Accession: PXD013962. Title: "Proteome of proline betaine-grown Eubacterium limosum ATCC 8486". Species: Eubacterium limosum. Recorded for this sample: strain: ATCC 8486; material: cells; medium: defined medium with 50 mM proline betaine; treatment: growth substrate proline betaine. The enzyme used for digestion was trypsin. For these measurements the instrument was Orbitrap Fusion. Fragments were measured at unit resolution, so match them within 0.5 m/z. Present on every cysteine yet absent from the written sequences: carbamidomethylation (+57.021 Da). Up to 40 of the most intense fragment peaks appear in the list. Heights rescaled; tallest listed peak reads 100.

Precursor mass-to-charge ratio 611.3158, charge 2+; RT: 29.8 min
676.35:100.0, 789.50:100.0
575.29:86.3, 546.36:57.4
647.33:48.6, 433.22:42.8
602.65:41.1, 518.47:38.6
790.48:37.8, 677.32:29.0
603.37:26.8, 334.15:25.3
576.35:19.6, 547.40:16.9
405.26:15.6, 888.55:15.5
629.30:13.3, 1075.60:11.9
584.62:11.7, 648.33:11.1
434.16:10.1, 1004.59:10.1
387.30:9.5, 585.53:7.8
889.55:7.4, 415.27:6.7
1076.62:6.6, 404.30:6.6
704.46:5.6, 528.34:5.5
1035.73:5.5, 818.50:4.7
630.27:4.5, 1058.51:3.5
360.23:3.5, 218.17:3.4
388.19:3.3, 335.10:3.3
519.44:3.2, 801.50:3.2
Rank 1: ADFVITGNWAK
Estimated probability: 99%
Modifications: none; Molecular formula: C57H84N14O16; Calculated mass: 1220.6190 Da; Mass error: -1.6 ppm; Intensity explained: 93%; Backbone bonds with an ion: 9 of 10; Protein match: Phosphoserine aminotransferase (serC, A0AAC9W1M2); Location: 94-104; Taxon: Eubacterium limosum; Order not shown by the fragments: A1-D2
Marked peaks: y2+ (218.17); b3+ (334.15); y3-NH3+ (387.30); y3-NH3+ isotope (388.19); y3+ (404.30); a4+ (405.26); b4-H2O+ (415.27); b4+ (433.22); b4+ isotope (434.16); y4+ or y9++ (518.47); b5-H2O+ (528.34); b5+ (546.36); b5+ isotope (547.40); y5+ (575.29); y5+ isotope (576.35); p-H2O++ (602.65); b6-H2O+ (629.30); b6-H2O+ isotope (630.27); b6+ (647.33); b6+ isotope (648.33); y6+ (676.35); y6+ isotope (677.32); b7+ (704.46); y7+ (789.50); y7+ isotope (790.48); b8-NH3+ (801.50); b8+ (818.50); y8+ (888.55); y8+ isotope (889.55); b9+ (1004.59); y9+ (1035.73); b10-NH3+ (1058.51); b10+ (1075.60); b10+ isotope (1076.62)